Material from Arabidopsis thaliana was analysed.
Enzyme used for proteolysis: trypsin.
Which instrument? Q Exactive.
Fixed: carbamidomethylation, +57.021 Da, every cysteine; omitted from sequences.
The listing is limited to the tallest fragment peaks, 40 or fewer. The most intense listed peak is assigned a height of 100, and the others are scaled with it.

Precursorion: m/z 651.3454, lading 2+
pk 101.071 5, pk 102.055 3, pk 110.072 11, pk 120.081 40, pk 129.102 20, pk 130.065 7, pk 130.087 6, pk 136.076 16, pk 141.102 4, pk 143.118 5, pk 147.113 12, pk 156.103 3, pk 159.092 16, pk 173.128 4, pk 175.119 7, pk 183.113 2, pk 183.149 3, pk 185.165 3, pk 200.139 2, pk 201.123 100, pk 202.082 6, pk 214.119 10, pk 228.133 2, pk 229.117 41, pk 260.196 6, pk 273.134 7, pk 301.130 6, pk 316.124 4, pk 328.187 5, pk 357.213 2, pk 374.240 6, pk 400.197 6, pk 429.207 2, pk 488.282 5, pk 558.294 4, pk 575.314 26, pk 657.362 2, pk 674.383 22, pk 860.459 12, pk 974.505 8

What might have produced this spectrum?
DIVNWVSNNLK
ID confidence: very high

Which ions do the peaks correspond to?
y1-H2O 129.10, y1-NH3 130.09, y1 147.11, imm. W 159.09, int. NL-CO 200.14, a2 201.12, int. SN 202.08, int. VN 214.12, int. NL 228.13, b2 229.12, y2 260.20, int. NW-CO 273.13, int. NW 301.13, int. SNN 316.12, b3 328.19, y3-NH3 357.21, y3 374.24, int. VNW 400.20, int. SNNL 429.21, y4 488.28, y5 575.31, y6-NH3 657.36, y6 674.38, y7 860.46, y8 974.51